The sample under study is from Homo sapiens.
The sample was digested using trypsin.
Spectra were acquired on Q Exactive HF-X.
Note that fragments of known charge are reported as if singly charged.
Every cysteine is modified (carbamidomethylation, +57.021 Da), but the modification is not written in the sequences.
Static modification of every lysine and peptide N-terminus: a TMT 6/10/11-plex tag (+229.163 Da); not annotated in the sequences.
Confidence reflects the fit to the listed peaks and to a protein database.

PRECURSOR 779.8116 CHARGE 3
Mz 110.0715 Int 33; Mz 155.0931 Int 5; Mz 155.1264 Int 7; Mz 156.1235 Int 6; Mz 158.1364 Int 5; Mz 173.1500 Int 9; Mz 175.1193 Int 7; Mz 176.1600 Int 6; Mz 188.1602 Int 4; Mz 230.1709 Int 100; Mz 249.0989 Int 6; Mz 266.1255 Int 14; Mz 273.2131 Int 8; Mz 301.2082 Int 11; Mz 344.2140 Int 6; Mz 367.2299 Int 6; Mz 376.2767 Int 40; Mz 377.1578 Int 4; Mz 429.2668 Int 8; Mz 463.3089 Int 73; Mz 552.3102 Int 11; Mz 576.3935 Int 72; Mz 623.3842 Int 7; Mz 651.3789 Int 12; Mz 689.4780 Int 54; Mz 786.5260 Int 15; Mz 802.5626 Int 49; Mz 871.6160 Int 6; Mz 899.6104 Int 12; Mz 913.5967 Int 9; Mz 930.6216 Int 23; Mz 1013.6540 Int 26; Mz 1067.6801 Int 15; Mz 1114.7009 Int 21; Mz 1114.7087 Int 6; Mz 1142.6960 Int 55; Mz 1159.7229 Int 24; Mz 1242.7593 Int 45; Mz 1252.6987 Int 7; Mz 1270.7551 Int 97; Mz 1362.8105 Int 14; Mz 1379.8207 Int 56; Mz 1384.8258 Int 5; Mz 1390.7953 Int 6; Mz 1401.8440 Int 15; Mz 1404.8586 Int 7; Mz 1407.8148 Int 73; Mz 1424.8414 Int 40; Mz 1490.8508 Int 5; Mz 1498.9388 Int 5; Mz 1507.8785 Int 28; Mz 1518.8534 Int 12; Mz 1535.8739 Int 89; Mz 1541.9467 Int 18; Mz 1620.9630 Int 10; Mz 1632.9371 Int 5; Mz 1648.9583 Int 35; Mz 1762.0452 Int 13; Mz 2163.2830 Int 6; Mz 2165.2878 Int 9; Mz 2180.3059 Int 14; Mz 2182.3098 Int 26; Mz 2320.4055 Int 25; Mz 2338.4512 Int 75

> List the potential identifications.
AQKLNEQHQLILSK
Chance of being right: 99%

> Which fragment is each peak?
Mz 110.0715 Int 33 immonium H; Mz 155.0931 Int 5 ?; Mz 155.1264 Int 7 ?; Mz 156.1235 Int 6 ?; Mz 158.1364 Int 5 ?; Mz 173.1500 Int 9 ?; Mz 175.1193 Int 7 ?; Mz 176.1600 Int 6 ?; Mz 188.1602 Int 4 ?; Mz 230.1709 Int 100 tag ion; Mz 249.0989 Int 6 ?; Mz 266.1255 Int 14 int QH; Mz 273.2131 Int 8 a1; Mz 301.2082 Int 11 b1; Mz 344.2140 Int 6 ?; Mz 367.2299 Int 6 ?; Mz 376.2767 Int 40 y1; Mz 377.1578 Int 4 ?; Mz 429.2668 Int 8 b2; Mz 463.3089 Int 73 y2; Mz 552.3102 Int 11 ?; Mz 576.3935 Int 72 y3; Mz 623.3842 Int 7 ?; Mz 651.3789 Int 12 ?; Mz 689.4780 Int 54 y4; Mz 786.5260 Int 15 b3; Mz 802.5626 Int 49 y5; Mz 871.6160 Int 6 a4; Mz 899.6104 Int 12 b4; Mz 913.5967 Int 9 y6-NH3; Mz 930.6216 Int 23 y6; Mz 1013.6540 Int 26 b5; Mz 1067.6801 Int 15 y7; Mz 1114.7009 Int 21 a6; Mz 1114.7087 Int 6 ?; Mz 1142.6960 Int 55 b6; Mz 1159.7229 Int 24 ?; Mz 1242.7593 Int 45 a7; Mz 1252.6987 Int 7 ?; Mz 1270.7551 Int 97 b7; Mz 1362.8105 Int 14 ?; Mz 1379.8207 Int 56 a8; Mz 1384.8258 Int 5 ?; Mz 1390.7953 Int 6 b8-NH3; Mz 1401.8440 Int 15 ?; Mz 1404.8586 Int 7 ?; Mz 1407.8148 Int 73 b8; Mz 1424.8414 Int 40 ?; Mz 1490.8508 Int 5 ?; Mz 1498.9388 Int 5 ?; Mz 1507.8785 Int 28 a9; Mz 1518.8534 Int 12 b9-NH3; Mz 1535.8739 Int 89 b9; Mz 1541.9467 Int 18 ?; Mz 1620.9630 Int 10 a10; Mz 1632.9371 Int 5 ?; Mz 1648.9583 Int 35 b10; Mz 1762.0452 Int 13 b11; Mz 2163.2830 Int 6 ?; Mz 2165.2878 Int 9 ?; Mz 2180.3059 Int 14 ?; Mz 2182.3098 Int 26 ?; Mz 2320.4055 Int 25 ?; Mz 2338.4512 Int 75 ?

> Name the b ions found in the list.
b1, b2, b3, b4, b5, b6, b7, b8, b9, b10 and b11.